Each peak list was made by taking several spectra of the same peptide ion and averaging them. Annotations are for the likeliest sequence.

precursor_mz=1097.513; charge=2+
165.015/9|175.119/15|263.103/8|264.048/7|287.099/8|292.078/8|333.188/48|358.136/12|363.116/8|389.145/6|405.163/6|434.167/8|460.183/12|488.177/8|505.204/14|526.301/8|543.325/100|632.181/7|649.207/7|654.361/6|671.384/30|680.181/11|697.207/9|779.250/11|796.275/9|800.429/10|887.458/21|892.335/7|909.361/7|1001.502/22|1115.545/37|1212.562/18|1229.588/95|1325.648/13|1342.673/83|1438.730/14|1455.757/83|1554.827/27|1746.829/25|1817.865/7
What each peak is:
m/z 175.119: y1 +R
m/z 333.188: y3 +GT
m/z 543.325: y5 +PI
m/z 671.384: y6 +Q
m/z 800.429: y7 +E
m/z 887.458: y8 +S
m/z 1001.502: y9 +N
m/z 1115.545: y10 +N
m/z 1229.588: y11 +N
m/z 1342.673: y12 +L
m/z 1455.757: y13 +L
m/z 1554.827: y14 +V
m/z 263.103: b2 +FD
m/z 434.167: b4 +GN
m/z 505.204: b5 +A
m/z 526.301: y5-NH3
m/z 654.361: y6-NH3
m/z 1212.562: y11-NH3
m/z 1325.648: y12-NH3
m/z 1438.730: y13-NH3
m/z 488.177: b5-NH3
m/z 287.099: DGN internal
m/z 358.136: DGNA internal
Putative peptide: FDGNAC[Dioxidation]VLLNNNSEQPIGTR
ID confidence: 0.99
Elemental formula: C90H144N28O34S
Bond coverage: 15 of 19
Organism: Escherichia coli

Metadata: This sample is of Escherichia coli origin. The method of fragmentation was HCD.